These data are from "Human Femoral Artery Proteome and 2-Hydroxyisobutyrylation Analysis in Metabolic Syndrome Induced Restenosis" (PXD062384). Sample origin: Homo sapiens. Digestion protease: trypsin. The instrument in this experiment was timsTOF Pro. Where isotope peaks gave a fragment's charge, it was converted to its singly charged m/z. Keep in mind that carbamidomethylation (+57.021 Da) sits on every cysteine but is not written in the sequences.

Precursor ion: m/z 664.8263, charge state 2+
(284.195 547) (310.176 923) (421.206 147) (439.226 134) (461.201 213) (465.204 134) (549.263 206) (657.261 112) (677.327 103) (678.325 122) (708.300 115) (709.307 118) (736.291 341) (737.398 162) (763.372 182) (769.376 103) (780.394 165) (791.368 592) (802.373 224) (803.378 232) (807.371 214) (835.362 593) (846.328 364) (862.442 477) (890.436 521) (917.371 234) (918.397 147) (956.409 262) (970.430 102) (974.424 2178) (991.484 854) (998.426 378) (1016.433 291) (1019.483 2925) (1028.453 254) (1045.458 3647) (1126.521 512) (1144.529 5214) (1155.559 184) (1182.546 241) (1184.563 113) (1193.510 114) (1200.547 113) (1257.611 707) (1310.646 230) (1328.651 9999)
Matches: {"AIVAGDQNVEYK with a sodium ion in place of a proton (+21.982 Da) (unlocalised)": "probable, 90%"}
Source protein: Four and a half LIM domains protein 1 (FHL1, Q13642)
Neutral mass: 1327.638 Da
Peaks accounted for: 1328.651: precursor; 1144.529: y10; 1045.458: y9; 1019.483: b10; 974.424: y8; 310.176: y2; 991.484: a10; 1257.611: y11; 791.368: b8; 284.195: b3; 890.436: b9; 1126.521: y10-H2O; 862.442: a9; 956.409: y8-H2O; 1182.546: b11; 549.263: b6; 763.372: y6-NH3; 780.394: y6; 421.206: y3-H2O; 439.226: y3; 677.327: b7